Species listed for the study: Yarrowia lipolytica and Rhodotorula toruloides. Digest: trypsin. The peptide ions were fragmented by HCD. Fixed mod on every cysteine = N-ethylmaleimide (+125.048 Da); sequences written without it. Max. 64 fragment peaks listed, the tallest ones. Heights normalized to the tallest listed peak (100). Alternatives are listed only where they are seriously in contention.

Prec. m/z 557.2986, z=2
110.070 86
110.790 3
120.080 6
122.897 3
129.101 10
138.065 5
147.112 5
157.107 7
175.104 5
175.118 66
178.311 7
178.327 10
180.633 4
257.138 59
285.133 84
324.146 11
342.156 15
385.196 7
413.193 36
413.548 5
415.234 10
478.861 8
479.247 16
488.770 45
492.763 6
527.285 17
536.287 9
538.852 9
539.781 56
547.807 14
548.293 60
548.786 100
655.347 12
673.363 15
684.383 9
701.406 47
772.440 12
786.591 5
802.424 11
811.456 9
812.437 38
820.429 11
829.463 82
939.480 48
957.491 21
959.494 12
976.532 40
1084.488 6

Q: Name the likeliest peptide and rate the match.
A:
1. HFGAPSSVRR (confidence 99%)

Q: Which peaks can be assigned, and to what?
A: y1+ at 175.118 | y6+ at 701.406 | y7+ at 772.440 | y8+ at 829.463 | y8++ at 415.234 | y9+ at 976.532 | y9++ at 488.770 | b2+ at 285.133 | b3+ at 342.156 | b4+ at 413.193 | b9+ at 939.480 | y1-H2O+ at 157.107 | y6-NH3+ at 684.383 | y8-H2O+ at 811.456 | y8-NH3+ at 812.437 | b3-H2O+ at 324.146 | a2+ at 257.138 | a4+ at 385.196 | precursor-H2O++ at 548.293 | precursor-NH3++ at 548.786 | imm(H) at 110.070 | imm(F) at 120.080

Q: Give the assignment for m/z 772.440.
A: At m/z 772.440: y7+, corresponding to the last 7 residues (APSSVRR), charge 1+.